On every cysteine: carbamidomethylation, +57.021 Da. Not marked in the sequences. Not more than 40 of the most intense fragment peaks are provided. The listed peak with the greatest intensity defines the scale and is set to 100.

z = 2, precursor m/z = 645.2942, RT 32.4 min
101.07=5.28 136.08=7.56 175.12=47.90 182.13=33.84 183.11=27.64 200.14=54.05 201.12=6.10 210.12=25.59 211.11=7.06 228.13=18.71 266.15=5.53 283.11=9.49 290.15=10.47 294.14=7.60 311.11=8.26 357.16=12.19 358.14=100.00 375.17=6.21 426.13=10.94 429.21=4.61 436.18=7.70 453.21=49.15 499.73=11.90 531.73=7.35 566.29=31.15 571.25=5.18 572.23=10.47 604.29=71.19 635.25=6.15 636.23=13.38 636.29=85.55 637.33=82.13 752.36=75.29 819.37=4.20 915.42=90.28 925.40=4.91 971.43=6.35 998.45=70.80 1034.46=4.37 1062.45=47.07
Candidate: QVM(ox)YDAIYDR
Probability correct: 99%
PTMs: oxidation on M3 | Molecular formula: C56H84N14O19S | Theoretical neutral mass: 1288.5758 Da | Mass error: -1.5 ppm | Bonds covered: 8 of 9 | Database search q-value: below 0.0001
Peak identities: 101.07 = a1+, 136.08 = imm. Y, 175.12 = y1+, 200.14 = a2+, 210.12 = b2-H2O+, 211.11 = b2-NH3+, 228.13 = b2+, 283.11 = int M(ox)Y-CO, 290.15 = y2+, 311.11 = int M(ox)Y, 357.16 = b3-H2O+, 358.14 = b3-NH3+, 375.17 = b3+, 426.13 = int M(ox)YD, 436.18 = y3-NH3+, 453.21 = y3+, 499.73 = y8-CH4SO++, 531.73 = y8++, 566.29 = y4+, 635.25 = b5-H2O+, 636.23 = b5-NH3+, 636.29 = parent-H2O++, 637.33 = y5+, 752.36 = y6+, 819.37 = b7-H2O+, 915.42 = y7+, 998.45 = y8-CH4SO+, 1062.45 = y8+

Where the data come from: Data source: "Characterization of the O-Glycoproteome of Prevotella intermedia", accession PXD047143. Derived from Prevotella intermedia ATCC 25611 = DSM 20706. Enzyme used for proteolysis: trypsin. For these measurements the instrument was Orbitrap Fusion Lumos.